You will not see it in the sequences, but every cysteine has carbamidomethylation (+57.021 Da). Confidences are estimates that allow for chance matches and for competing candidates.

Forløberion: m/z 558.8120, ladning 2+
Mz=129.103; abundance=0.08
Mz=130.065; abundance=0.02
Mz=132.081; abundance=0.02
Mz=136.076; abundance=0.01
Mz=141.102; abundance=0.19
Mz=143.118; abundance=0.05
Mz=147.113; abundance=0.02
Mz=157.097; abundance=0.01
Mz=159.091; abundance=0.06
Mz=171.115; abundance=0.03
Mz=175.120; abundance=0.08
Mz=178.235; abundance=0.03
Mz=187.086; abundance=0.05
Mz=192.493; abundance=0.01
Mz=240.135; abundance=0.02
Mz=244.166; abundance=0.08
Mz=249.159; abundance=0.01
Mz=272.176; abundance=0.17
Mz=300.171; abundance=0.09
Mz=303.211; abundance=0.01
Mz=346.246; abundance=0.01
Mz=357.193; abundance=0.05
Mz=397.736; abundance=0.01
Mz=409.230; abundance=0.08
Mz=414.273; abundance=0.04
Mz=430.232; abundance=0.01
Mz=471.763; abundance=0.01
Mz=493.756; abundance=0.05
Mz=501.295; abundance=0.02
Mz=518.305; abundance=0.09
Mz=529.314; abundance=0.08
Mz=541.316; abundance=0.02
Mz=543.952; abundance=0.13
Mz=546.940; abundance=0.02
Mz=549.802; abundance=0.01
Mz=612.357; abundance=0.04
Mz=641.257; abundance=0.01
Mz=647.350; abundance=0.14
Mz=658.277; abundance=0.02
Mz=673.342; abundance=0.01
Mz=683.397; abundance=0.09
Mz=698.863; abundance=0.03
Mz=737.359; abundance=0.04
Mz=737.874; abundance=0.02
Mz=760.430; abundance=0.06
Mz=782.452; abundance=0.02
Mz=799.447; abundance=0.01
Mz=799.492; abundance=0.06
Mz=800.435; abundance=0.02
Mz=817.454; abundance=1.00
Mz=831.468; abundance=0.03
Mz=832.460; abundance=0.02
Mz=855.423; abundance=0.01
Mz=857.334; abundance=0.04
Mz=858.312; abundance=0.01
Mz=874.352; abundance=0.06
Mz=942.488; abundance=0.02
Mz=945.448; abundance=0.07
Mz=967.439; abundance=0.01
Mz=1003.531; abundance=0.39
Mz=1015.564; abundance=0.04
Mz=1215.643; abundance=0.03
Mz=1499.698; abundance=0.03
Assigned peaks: 143.118 internal-GL-CO; 159.091 imm W; 171.115 internal-GL; 175.120 y1; 272.176 a2; 300.171 b2; 303.211 y2; 357.193 b3; 409.230 y7++; 493.756 y8-NH3++; 518.305 y4; 549.802 parent-H2O++; 647.350 y5; 760.430 y6; 799.447 y7-H2O; 800.435 y7-NH3; 817.454 y7; 1003.531 y8
Rank 1: LWGLESQKR
Match confidence: 0.99
Not ruled out: none in contention
Modifications: none
Chemical formula: C50H81N15O14
Theoretical neutral mass: 1115.6087 Da
Cleavages seen: 7 of 8
Residues whose order the peaks leave open: S6-Q7

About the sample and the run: Species listed for the study: Spodoptera frugiperda and Trichoplusia ni. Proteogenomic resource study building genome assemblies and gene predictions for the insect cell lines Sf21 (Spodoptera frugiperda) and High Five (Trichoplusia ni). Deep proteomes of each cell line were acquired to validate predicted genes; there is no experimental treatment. Conditions of this sample: strain: High Five; material: cells; extract: tryptic peptides, high pH reversed-phase prefractionated; method: MaxQuant Andromeda peak list, HCD FTMS. Proteins were subjected to digestion with trypsin. Multiply charged fragments may be listed at their singly charged m/z, since the data were charge-deconvoluted.